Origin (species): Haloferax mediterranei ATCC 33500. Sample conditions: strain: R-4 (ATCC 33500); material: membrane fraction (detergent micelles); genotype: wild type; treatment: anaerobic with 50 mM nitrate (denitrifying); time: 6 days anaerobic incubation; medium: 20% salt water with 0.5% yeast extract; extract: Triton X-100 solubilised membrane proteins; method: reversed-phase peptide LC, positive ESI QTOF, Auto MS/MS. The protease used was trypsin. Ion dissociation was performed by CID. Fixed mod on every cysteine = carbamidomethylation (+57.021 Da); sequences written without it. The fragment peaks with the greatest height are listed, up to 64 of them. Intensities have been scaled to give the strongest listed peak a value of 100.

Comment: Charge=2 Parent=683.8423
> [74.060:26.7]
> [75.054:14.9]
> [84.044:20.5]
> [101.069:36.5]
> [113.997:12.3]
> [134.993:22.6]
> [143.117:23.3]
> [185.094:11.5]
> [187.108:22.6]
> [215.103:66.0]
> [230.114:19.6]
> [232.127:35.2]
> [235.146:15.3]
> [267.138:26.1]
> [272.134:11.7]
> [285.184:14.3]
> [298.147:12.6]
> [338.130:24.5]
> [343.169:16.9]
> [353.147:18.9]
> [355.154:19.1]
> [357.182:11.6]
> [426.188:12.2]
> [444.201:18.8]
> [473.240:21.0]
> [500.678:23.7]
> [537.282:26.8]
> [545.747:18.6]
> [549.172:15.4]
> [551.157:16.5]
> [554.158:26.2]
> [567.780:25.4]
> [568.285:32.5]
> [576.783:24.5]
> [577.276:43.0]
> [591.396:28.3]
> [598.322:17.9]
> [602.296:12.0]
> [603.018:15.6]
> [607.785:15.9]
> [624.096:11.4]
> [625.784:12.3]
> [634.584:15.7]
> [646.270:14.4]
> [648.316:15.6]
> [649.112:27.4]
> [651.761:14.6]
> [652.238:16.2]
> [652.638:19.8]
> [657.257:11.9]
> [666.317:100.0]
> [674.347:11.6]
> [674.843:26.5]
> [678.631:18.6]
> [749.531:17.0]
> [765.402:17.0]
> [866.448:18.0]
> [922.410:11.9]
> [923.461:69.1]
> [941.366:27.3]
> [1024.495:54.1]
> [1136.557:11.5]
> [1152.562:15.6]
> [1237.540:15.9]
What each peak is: 537.282 [y5] | 666.317 [y6] | 765.402 [y7] | 866.448 [y8] | 923.461 [y9] | 1024.495 [y10] | 1152.562 [y11] | 576.783 [y11^2] | 215.103 [b2] | 444.201 [b4] | 648.316 [y6-H2O] | 567.780 [y11-H2O^2] | 187.108 [a2] | 74.060 [imm. T] | 84.044 [imm. E-H2O] | 568.285 [y11-H2O^2 13C]
First choice: DVQTGTVEGFSAR
Match confidence: 90%
Lower-ranked matches: none close
Mods: none
Formula: C57H91N17O22
Error: +12.9 ppm
Bonds covered: 7 of 12
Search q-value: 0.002
Protein: succinate dehydrogenase (sdhA, I3R8D5)
Protein positions: 176-188
Taxon: Haloferax mediterranei
Cleavage: one end was not made by the enzyme